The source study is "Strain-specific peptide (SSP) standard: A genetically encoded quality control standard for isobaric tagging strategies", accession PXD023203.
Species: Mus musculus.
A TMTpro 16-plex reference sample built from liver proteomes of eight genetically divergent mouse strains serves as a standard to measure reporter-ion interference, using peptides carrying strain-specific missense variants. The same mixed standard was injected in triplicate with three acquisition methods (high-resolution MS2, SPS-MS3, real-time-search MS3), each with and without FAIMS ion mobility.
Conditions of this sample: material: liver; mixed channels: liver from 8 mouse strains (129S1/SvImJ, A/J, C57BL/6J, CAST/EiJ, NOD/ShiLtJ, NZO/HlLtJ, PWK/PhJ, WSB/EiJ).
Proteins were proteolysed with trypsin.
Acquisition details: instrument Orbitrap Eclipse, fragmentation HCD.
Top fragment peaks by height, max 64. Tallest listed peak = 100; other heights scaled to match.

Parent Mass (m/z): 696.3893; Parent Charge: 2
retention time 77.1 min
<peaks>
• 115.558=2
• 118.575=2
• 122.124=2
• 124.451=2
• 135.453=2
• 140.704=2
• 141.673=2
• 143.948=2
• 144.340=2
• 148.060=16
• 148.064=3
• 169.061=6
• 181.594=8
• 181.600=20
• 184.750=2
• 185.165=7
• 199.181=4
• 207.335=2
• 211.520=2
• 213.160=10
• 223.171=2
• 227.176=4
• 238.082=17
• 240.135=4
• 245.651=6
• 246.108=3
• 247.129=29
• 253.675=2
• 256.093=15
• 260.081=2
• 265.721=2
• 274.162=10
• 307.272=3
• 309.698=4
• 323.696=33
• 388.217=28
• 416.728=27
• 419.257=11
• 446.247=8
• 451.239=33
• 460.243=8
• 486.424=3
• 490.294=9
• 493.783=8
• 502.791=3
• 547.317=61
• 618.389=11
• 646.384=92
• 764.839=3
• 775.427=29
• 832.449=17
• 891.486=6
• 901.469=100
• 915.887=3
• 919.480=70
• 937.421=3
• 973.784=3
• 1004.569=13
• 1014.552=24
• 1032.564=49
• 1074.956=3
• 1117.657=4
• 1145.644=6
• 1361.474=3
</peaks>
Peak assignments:
148.060 y1
247.129 y2
419.257 b1
490.294 b2
547.317 b3
646.384 b4
775.427 b5
832.449 b6
919.480 b7
1032.564 b8
1145.644 b9
901.469 b7-H2O
1014.552 b8-H2O
618.389 a4
891.486 a7
1004.569 a8
1117.657 a9
185.165 internal IV-CO
199.181 internal LI-CO
213.160 internal IV
227.176 internal LI
Possible peptides:
1. (tmtpro)-NAGVEGSLIVE [secure, 99%]
Modified residues: a TMTpro tag on the N-terminus
Chemical formula: C54[13C]7H103N13[15N]2O21
Error: +0.9 ppm
Bond coverage: 10 of 10
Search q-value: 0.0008
Observed mass: 1390.764 Da